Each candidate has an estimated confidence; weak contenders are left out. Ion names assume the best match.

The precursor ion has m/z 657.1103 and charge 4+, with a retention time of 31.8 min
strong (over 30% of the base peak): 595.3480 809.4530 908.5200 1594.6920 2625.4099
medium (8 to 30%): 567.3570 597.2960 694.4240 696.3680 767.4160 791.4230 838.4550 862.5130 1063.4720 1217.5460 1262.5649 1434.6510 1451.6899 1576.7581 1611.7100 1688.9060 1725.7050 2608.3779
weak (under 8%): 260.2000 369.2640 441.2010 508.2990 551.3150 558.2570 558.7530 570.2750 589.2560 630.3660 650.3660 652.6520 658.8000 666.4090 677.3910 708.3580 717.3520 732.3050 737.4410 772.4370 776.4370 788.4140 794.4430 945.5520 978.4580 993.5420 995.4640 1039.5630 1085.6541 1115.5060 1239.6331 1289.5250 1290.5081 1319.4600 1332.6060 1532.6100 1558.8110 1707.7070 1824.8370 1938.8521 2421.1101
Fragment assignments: y2 +LK 260.2000, y5 +SPW 630.3660, y6 +H 767.4160, y7 +A 838.4550, y21(4+) 595.3480, b14(2+) 788.4140, b15 +L 1688.9060, b14-17 1558.8110
Suggested sequence: SC(cam)GLHQLLRGPEVQLVAHSPWLK
Certainty: 90%
Modified residues: carbamidomethylation on C2 | Elemental formula: C118H189N35O31S | Theoretical neutral mass: 2624.4009 Da | Precursor error: +4.2 ppm | Bond coverage: 7 of 22 | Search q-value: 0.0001 | Residues whose order the peaks leave open: S1-C2, G3-Q14, S19-W21, L22-K23

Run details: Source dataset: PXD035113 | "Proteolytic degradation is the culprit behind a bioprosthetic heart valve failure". Taxon: Homo sapiens. The enzyme used for digestion was trypsin. The mass spectrometer was maXis.